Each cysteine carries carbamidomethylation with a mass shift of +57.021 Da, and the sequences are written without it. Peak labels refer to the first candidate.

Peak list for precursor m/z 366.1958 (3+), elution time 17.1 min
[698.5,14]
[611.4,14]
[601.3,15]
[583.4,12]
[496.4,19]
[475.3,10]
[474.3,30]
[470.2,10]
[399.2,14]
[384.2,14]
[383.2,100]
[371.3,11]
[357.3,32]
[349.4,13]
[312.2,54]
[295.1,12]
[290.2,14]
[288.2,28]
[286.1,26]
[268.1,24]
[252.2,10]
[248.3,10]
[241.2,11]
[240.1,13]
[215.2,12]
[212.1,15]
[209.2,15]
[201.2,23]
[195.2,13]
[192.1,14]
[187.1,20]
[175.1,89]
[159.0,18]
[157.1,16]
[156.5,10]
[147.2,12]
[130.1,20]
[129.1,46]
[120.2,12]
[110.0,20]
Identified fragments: y3 383.2; y1 175.1; y2 312.2; a1 129.1; b2 286.1; b2-H2O 268.1; H immonium 110.0; y4 496.4; b1 or y1-H2O 157.1; b5 601.3; y3(2+) 192.1; b3 399.2; y6 698.5; y5 611.4; y3 13C 384.2; a3 371.3
Call: (+27.99)-KELSDIAHR (more likely than not, 75%)

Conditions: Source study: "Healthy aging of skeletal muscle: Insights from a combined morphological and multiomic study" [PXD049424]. Source organism: Homo sapiens. Label-free proteomic profiling of healthy human skeletal muscle biopsies from two groups, to describe molecular differences in muscle under physiological conditions. The proteomes of the two groups were compared as part of a combined morphological, transcriptomic and proteomic study. The sample: material: skeletal muscle biopsy; clinical group: healthy (no neuromuscular disorder); extract: whole tissue protein lysate, tryptic digest. Proteolysis: trypsin. Fragmentation: HCD; instrument: Orbitrap Fusion Lumos. Fragment m/z values are accurate only to about 0.5.